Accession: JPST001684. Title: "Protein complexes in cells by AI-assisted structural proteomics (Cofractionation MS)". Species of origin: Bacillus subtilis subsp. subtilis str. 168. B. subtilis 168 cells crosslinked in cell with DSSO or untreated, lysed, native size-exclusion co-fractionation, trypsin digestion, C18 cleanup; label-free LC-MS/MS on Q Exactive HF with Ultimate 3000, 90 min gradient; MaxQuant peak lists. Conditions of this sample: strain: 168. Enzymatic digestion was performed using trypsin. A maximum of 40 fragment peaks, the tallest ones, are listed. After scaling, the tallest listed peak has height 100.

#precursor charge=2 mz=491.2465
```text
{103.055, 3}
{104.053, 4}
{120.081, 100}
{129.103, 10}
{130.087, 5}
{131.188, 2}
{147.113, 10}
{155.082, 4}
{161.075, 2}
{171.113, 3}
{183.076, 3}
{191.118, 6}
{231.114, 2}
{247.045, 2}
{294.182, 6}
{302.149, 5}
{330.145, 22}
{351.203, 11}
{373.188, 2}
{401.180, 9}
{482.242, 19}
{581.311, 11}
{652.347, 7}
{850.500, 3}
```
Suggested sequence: (-17.03)-QAFAVMGFK
Probability: 0.99
Next best: nothing close
Chemical formula: C47H68N10O11S
Error: -0.5 ppm
Bond coverage: 7 of 8
Source protein: Putative cysteine ligase BshC (bshC, P55342)
Position in protein: 362-370
Ions assigned: imm M at 104.053, imm F at 120.081, y1-H2O at 129.103, y1-NH3 at 130.087, y1 at 147.113, a2 at 155.082, internal AV at 171.113, b2 at 183.076, internal VM at 231.114, y2 at 294.182, a3 at 302.149, b3 at 330.145, y3 at 351.203, a4 at 373.188, b4 at 401.180, y4 at 482.242, y5 at 581.311, y6 at 652.347